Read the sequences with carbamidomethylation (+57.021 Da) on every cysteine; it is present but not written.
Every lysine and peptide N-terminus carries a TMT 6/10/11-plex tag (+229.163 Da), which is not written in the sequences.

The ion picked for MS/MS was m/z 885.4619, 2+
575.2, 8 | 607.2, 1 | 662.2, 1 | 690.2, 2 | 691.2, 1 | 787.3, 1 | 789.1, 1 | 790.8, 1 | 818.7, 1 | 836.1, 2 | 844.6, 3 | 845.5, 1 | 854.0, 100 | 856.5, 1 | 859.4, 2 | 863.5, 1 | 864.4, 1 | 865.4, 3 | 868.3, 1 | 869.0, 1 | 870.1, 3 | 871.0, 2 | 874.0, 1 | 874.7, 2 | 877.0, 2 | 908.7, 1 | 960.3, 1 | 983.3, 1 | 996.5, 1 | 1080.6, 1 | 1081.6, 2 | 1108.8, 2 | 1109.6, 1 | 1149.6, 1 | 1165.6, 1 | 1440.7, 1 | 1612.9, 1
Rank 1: TFEECVLGLAM[+15.9949]VR - fairly confident
Modifications: oxidation on M11 | Error: +2.1 ppm | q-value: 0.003 | Source protein: Pre-mRNA-processing factor 39 (PRPF39, Q86UA1) | Protein's organism: Homo sapiens | Observed mass: 1768.909 Da | Order taken from the database: T1-L7, G8-R13
Assigned peaks:
m/z 1108.8: b7
m/z 1109.6: b7 M+1

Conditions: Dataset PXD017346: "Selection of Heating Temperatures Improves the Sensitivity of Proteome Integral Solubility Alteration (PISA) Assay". The specimen is from Homo sapiens. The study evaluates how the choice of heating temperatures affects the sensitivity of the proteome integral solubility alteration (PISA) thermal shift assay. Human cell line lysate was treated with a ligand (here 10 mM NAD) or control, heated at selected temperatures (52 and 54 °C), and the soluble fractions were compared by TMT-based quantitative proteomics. Conditions of this sample: material: cell line lysate. The enzyme used for digestion was trypsin. The spectra come from Orbitrap Fusion, and fragmentation was by CID. Expect fragment mass errors of up to 0.5 m/z.